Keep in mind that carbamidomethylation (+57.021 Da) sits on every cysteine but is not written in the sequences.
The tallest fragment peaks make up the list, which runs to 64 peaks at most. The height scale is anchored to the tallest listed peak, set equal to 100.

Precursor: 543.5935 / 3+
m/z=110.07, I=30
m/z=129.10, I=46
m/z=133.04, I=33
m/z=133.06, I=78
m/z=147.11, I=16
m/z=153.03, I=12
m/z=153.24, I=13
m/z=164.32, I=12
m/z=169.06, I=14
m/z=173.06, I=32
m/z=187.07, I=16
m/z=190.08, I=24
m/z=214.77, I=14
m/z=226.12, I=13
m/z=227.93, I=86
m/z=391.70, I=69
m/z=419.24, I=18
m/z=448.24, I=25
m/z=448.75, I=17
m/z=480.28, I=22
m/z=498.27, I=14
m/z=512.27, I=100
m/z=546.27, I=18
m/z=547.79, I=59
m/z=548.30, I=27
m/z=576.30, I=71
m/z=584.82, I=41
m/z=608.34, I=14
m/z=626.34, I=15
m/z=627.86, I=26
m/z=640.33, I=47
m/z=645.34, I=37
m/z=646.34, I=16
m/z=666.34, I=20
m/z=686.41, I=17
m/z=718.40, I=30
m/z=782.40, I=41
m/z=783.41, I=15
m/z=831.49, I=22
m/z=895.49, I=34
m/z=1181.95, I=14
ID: M[+15.9949]REIVHIQAGQCGN (0.50) or M[+15.9949]REIVHLQAGQCGN (0.50)
I/L variants: identical fragment masses.
Assigned peaks (top candidate): y1 at 133.06 | y2 at 190.08 | b4 at 546.27 | b5 at 645.34 | b6 at 782.40 | b6^2 at 391.70 | b7^2 at 448.24 | b8^2 at 512.27 | b9^2 at 547.79 | b10^2 at 576.30 | b11^2 at 640.33 | y2-NH3 at 173.06 | b6-CH4SO at 718.40 | b7-CH4SO at 831.49 | H immonium at 110.07 | C(cam) immonium at 133.04

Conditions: Species listed for the study: Mus musculus and Heterocephalus glaber. Conditions of this sample: extract: in-gel tryptic digest. Protease: trypsin. Fragmentation was carried out by HCD, with Orbitrap Exploris 480 as the instrument.